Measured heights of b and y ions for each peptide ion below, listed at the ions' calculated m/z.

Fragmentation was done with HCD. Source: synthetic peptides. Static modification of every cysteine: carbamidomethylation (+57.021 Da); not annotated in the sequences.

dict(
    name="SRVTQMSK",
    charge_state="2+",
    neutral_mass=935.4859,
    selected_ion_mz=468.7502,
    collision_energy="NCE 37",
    peak_mz=np.array([147.113, 234.145, 244.140, 343.209, 365.185, 444.257, 572.315, 703.356, 790.388]),
    h=np.array([1000, 407, 168, 80, 67, 214, 782, 238, 113]),
    ann=["y1", "y2", "b2", "b3", "y3", "b4", "b5", "b6", "b7"]
)

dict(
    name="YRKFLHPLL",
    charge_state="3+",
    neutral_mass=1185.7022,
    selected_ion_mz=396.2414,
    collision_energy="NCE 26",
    peak_mz=np.array([132.102, 224.637, 245.186, 298.171, 320.172, 342.239, 354.713, 423.243, 448.267, 471.769, 479.298, 512.327, 528.311, 708.419, 845.478]),
    h=np.array([188, 4, 33, 14, 9, 64, 5, 1000, 24, 309, 5, 5, 375, 18, 58]),
    ann=["y1", "b3(2+)", "y2", "b4(2+)", "b2", "y3", "b5(2+)", "b6(2+)", "b3", "b7(2+)", "y4", "y8(2+)", "b8(2+)", "b5", "b6"]
)

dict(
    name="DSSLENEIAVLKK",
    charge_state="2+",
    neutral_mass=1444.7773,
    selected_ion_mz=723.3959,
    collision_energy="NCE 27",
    peak_mz=np.array([147.113, 203.066, 275.208, 290.098, 388.292, 403.182, 457.787, 487.360, 522.308, 532.225, 558.397, 578.850, 622.366, 646.268, 665.882, 671.481, 775.310, 800.524, 888.395, 914.567, 959.432, 1043.609, 1058.500, 1156.694, 1171.584, 1243.726]),
    h=np.array([323, 168, 422, 433, 639, 176, 26, 261, 112, 190, 429, 406, 799, 52, 417, 364, 215, 244, 77, 897, 112, 1000, 109, 226, 51, 133]),
    ann=["y1", "b2", "y2", "b3", "y3", "b4", "y8(2+)", "y4", "y9(2+)", "b5", "y5", "y10(2+)", "y11(2+)", "b6", "y12(2+)", "y6", "b7", "y7", "b8", "y8", "b9", "y9", "b10", "y10", "b11", "y11"]
)

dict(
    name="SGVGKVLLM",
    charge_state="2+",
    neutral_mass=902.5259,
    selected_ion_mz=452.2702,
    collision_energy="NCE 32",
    peak_mz=np.array([145.061, 150.058, 244.129, 263.142, 301.151, 321.203, 376.226, 429.246, 475.295, 528.314, 603.390, 641.398, 660.411, 754.482, 759.480, 816.501]),
    h=np.array([239, 1000, 111, 283, 45, 9, 18, 162, 20, 358, 40, 845, 468, 210, 60, 40]),
    ann=["b2", "y1", "b3", "y2", "b4", "b7(2+)", "y3", "b5", "y4", "b6", "y5", "b7", "y6", "b8", "y7", "y8"]
)

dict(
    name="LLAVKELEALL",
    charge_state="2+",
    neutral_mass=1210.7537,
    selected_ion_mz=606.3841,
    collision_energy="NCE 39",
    peak_mz=np.array([132.102, 227.175, 245.186, 298.213, 316.223, 397.281, 445.266, 493.300, 525.376, 654.419, 767.503, 815.487, 896.545, 914.556, 967.582, 985.593, 1080.666]),
    h=np.array([353, 1000, 390, 493, 14, 108, 11, 10, 36, 181, 99, 46, 124, 15, 164, 31, 9]),
    ann=["y1", "b2", "y2", "b3", "y3", "b4", "y4", "y9(2+)", "b5", "b6", "b7", "y7", "b8", "y8", "b9", "y9", "b10"]
)

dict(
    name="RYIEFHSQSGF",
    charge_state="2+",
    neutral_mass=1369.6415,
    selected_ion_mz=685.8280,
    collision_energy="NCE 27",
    peak_mz=np.array([166.086, 223.108, 310.140, 320.172, 423.716, 433.256, 438.198, 467.233, 525.230, 531.262, 562.298, 574.778, 603.289, 662.289, 709.367, 809.358, 846.426, 933.458, 938.400, 1051.484, 1061.516, 1214.548]),
    h=np.array([124, 70, 157, 33, 265, 113, 130, 413, 212, 1000, 435, 908, 640, 268, 470, 171, 869, 326, 68, 21, 70, 24]),
    ann=["y1", "y2", "y3", "b2", "b6(2+)", "b3", "y4", "b7(2+)", "y5", "b8(2+)", "b4", "b9(2+)", "b10(2+)", "y6", "b5", "y7", "b6", "b7", "y8", "y9", "b8", "y10"]
)

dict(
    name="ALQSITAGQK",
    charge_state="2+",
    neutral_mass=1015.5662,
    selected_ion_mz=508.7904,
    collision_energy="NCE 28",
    peak_mz=np.array([147.113, 185.128, 252.642, 275.171, 309.184, 313.187, 332.193, 352.701, 400.219, 403.230, 416.730, 473.272, 504.278, 513.303, 614.351, 617.362, 685.388, 704.394, 832.452, 870.468, 945.536]),
    h=np.array([72, 490, 15, 32, 28, 184, 244, 4, 82, 284, 225, 61, 637, 8, 8, 252, 2, 1000, 606, 2, 8]),
    ann=["y1", "b2", "y5(2+)", "y2", "y6(2+)", "b3", "y3", "y7(2+)", "b4", "y4", "y8(2+)", "y9(2+)", "y5", "b5", "b6", "y6", "b7", "y7", "y8", "b9", "y9"]
)

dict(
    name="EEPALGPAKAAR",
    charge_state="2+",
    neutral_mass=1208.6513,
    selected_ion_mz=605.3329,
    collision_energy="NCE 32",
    peak_mz=np.array([175.119, 246.156, 259.092, 307.193, 317.193, 335.703, 356.145, 392.245, 427.182, 427.764, 445.288, 476.290, 516.325, 540.266, 540.812, 597.288, 613.378, 670.399, 783.484, 854.521, 951.573, 1035.547]),
    h=np.array([28, 8, 82, 22, 26, 46, 17, 121, 36, 60, 17, 1000, 11, 22, 18, 10, 186, 458, 161, 70, 170, 2]),
    ann=["y1", "y2", "b2", "y6(2+)", "y3", "y7(2+)", "b3", "y8(2+)", "b4", "y9(2+)", "y4", "y10(2+)", "y5", "b5", "y11(2+)", "b6", "y6", "y7", "y8", "y9", "y10", "b11"]
)

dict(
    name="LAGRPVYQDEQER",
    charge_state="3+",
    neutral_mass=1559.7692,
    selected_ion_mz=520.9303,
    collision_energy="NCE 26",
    peak_mz=np.array([175.119, 185.128, 297.690, 304.162, 338.648, 379.221, 398.251, 402.678, 432.220, 443.251, 484.209, 500.764, 561.263, 582.270, 594.372, 629.315, 676.290, 688.831, 724.350, 757.436, 804.348]),
    h=np.array([44, 187, 21, 17, 18, 38, 23, 34, 70, 84, 41, 64, 92, 25, 105, 27, 260, 1000, 953, 93, 101]),
    ann=["y1", "b2", "b6(2+)", "y2", "y5(2+)", "b7(2+)", "b4", "y6(2+)", "y3", "b8(2+)", "y7(2+)", "b9(2+)", "y4", "y9(2+)", "b6", "b11(2+)", "y5", "y11(2+)", "y12(2+)", "b7", "y6"]
)

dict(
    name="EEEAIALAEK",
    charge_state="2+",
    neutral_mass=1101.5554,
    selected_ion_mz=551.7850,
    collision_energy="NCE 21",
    peak_mz=np.array([147.113, 259.092, 276.155, 322.703, 347.193, 358.221, 388.135, 422.742, 459.172, 460.277, 487.264, 531.314, 572.256, 643.293, 644.398, 715.435, 756.377, 844.477, 956.457, 973.520]),
    h=np.array([32, 109, 46, 7, 198, 9, 31, 43, 37, 192, 10, 1000, 25, 14, 351, 227, 8, 217, 2, 8]),
    ann=["y1", "b2", "y2", "y6(2+)", "y3", "y7(2+)", "b3", "y8(2+)", "b4", "y4", "y9(2+)", "y5", "b5", "b6", "y6", "y7", "b7", "y8", "b9", "y9"]
)

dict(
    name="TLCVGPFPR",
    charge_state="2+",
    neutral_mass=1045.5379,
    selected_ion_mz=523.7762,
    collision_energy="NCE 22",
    peak_mz=np.array([175.119, 215.139, 272.172, 375.170, 416.710, 419.240, 473.252, 474.238, 516.293, 531.260, 573.314, 672.383, 775.381, 832.413, 945.497]),
    h=np.array([11, 446, 85, 304, 815, 11, 73, 144, 268, 79, 776, 464, 25, 1000, 4]),
    ann=["y1", "b2", "y2", "b3", "y7(2+)", "y3", "y8(2+)", "b4", "y4", "b5", "y5", "y6", "b7", "y7", "y8"]
)

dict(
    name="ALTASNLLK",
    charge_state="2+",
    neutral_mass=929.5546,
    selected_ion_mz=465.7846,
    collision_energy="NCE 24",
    peak_mz=np.array([147.113, 185.128, 373.724, 574.356, 645.393, 746.441]),
    h=np.array([249, 449, 141, 182, 179, 1000]),
    ann=["y1", "b2", "y7(2+)", "y5", "y6", "y7"]
)

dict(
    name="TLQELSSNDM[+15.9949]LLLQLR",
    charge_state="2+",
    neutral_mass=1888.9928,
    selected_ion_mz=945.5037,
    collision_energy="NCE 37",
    peak_mz=np.array([175.119, 215.139, 288.203, 343.198, 416.262, 472.240, 529.346, 585.324, 642.430, 672.356, 755.514, 902.549, 988.458, 1017.576, 1131.619, 1218.651, 1305.683, 1418.767, 1547.810]),
    h=np.array([682, 699, 485, 607, 798, 489, 1000, 37, 583, 19, 338, 181, 14, 100, 95, 183, 353, 131, 66]),
    ann=["y1", "b2", "y2", "b3", "y3", "b4", "y4", "b5", "y5", "b6", "y6", "y7", "b9", "y8", "y9", "y10", "y11", "y12", "y13"]
)

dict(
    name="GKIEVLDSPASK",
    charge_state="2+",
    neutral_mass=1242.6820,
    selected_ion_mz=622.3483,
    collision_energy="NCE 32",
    peak_mz=np.array([147.113, 186.124, 234.145, 299.208, 305.182, 359.193, 402.235, 408.727, 421.735, 428.250, 489.267, 527.319, 529.790, 593.838, 604.294, 640.403, 717.378, 755.430, 816.446, 842.462, 939.515, 945.489, 1010.552, 1058.573, 1097.584]),
    h=np.array([70, 1000, 188, 391, 37, 4, 488, 4, 3, 159, 449, 125, 6, 46, 276, 46, 407, 44, 343, 28, 2, 473, 19, 319, 10]),
    ann=["y1", "b2", "y2", "b3", "y3", "y7(2+)", "y4", "y8(2+)", "b8(2+)", "b4", "y5", "b5", "y10(2+)", "y11(2+)", "y6", "b6", "y7", "b7", "y8", "b8", "b9", "y9", "b10", "y10", "b11"]
)